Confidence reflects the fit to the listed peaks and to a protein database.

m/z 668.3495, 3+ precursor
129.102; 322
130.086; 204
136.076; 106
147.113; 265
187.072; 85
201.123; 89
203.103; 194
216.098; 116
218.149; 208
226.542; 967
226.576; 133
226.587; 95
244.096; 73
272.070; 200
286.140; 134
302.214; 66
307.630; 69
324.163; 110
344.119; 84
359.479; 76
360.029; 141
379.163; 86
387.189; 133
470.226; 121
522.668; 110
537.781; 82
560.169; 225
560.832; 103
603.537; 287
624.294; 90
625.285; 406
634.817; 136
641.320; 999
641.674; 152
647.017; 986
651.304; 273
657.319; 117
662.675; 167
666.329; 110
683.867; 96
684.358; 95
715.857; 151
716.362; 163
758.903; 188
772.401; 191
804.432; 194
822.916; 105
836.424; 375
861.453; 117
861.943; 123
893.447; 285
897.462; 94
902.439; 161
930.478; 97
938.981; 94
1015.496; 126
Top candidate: NTTRPM(+15.99)LSREEVLQNAK
P(correct): 99%
Also possible: n/a
Modified residues: oxidation on M6
Error: +0.0 ppm
Matched intensity: 35%
Bond coverage: 8 of 16
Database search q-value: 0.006
Source protein: Tyrosine--tRNA ligase (tyrS, H9UEM8)
Stretches of unproven order: N1-T2, T3-R9
Labelled peaks:
129.102; 322 "y1-H2O"
130.086; 204 "y1-NH3"
136.076; 106 "unassigned"
147.113; 265 "y1"
187.072; 85 "unassigned"
201.123; 89 "y2-NH3"
203.103; 194 "unassigned"
216.098; 116 "b2"
218.149; 208 "y2"
226.542; 967 "unassigned"
226.576; 133 "unassigned"
226.587; 95 "unassigned"
244.096; 73 "unassigned"
272.070; 200 "unassigned"
286.140; 134 "unassigned"
302.214; 66 "unassigned"
307.630; 69 "unassigned"
324.163; 110 "unassigned"
344.119; 84 "unassigned"
359.479; 76 "unassigned"
360.029; 141 "unassigned"
379.163; 86 "unassigned"
387.189; 133 "unassigned"
470.226; 121 "unassigned"
522.668; 110 "unassigned"
537.781; 82 "unassigned"
560.169; 225 "unassigned"
560.832; 103 "unassigned"
603.537; 287 "unassigned"
624.294; 90 "unassigned"
625.285; 406 "unassigned"
634.817; 136 "unassigned"
641.320; 999 "unassigned"
641.674; 152 "unassigned"
647.017; 986 "precursor-CH4SO 3+"
651.304; 273 "unassigned"
657.319; 117 "b11-H2O 2+"
662.675; 167 "precursor-NH3 3+"
666.329; 110 "b11 2+"
683.867; 96 "unassigned"
684.358; 95 "unassigned"
715.857; 151 "b12 2+"
716.362; 163 "b12 2+ M+1"
758.903; 188 "unassigned"
772.401; 191 "b13 2+"
804.432; 194 "unassigned"
822.916; 105 "unassigned"
836.424; 375 "b14 2+"
861.453; 117 "unassigned"
861.943; 123 "unassigned"
893.447; 285 "b15 2+"
897.462; 94 "unassigned"
902.439; 161 "unassigned"
930.478; 97 "y8"
938.981; 94 "unassigned"
1015.496; 126 "unassigned"

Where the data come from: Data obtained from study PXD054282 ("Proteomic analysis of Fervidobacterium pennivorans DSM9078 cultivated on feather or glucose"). Derived from Fervidobacterium pennivorans DSM 9078. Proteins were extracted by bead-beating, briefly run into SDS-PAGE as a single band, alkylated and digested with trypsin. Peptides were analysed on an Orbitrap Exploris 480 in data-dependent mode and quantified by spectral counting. Sample conditions: strain: DSM 9078; genome: CP003260. Protein digestion was performed with trypsin. Mass spectrometer used: Orbitrap Exploris 480.